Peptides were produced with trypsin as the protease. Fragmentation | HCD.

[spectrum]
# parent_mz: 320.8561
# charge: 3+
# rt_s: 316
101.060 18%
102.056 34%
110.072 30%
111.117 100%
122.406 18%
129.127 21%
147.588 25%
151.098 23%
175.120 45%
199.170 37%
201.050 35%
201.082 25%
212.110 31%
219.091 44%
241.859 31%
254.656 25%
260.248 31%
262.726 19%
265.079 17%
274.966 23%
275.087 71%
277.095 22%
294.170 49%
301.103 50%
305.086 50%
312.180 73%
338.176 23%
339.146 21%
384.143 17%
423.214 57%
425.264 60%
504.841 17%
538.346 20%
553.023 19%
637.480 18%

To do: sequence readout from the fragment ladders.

For the precursor at m/z 320.8561 in charge state 3+, the neutral mass is 959.546 Da.

Beginning at water plus a proton (19.018), read the y ions from the C-terminus:
y1 175.120: +156.102 = R
y2 312.180: +137.060 = H
y3 425.264: +113.084 = L/I
y4 538.346: +113.082 = L/I
Beyond the last y ion, up to the whole peptide (MH+): 422.21 = a stretch of undetermined residues

From the N-terminus, the b series, with one proton (1.007) as its origin:
b2 294.170: +293.163 = a gap that may be H + R (this step gives no order)
b3 423.214: +129.044 = E

Partial sequence: [gap 293.163]ELLHR. L is written for L/I.

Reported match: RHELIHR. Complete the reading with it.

RH accounts for the 293.163 gap (calc. 293.160).
Its calculated mass is 959.541 Da, and the precursor gives 959.546.

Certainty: 99%
Assigned peaks: y(2) (312.180), y(3) (425.264), b(3) (423.214), b(2) (294.170), y(1) (175.120), E immonium (102.056), b(3)++ (212.110), H immonium (110.072), b(2)++ (147.588), y(4) (538.346)